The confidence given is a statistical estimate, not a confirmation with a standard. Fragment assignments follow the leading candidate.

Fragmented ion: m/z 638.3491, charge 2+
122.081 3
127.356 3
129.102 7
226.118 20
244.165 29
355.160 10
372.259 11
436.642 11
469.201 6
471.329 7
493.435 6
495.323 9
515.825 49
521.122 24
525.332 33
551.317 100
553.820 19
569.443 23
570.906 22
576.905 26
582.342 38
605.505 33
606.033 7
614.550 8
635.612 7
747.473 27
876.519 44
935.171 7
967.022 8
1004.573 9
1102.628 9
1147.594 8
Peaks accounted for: y9++ at 551.32, y7 at 876.52, y2 at 244.17, y6 at 747.47, y3 at 372.26, internal PQE at 355.16, y8 at 1004.57, y1-H2O at 129.10, y4 at 471.33
Proposed peptides:
* SSPQEYLVKPK (confidence 99%)
Formula: C58H94N14O18; Monoisotopic mass: 1274.6871 Da; Mass error: -2.7 ppm; Explained intensity: 39%; Bond coverage: 7 of 10; Measured neutral mass: 1274.684 Da; Residues whose order the peaks leave open: Y6-L7, P10-K11

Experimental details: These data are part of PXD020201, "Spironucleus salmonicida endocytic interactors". This sample is of Spironucleus salmonicida origin. Conditions of this sample: extract: native anti-HA co-immunoprecipitation eluate. Cleavage enzyme: trypsin. The instrument was Orbitrap Fusion Lumos.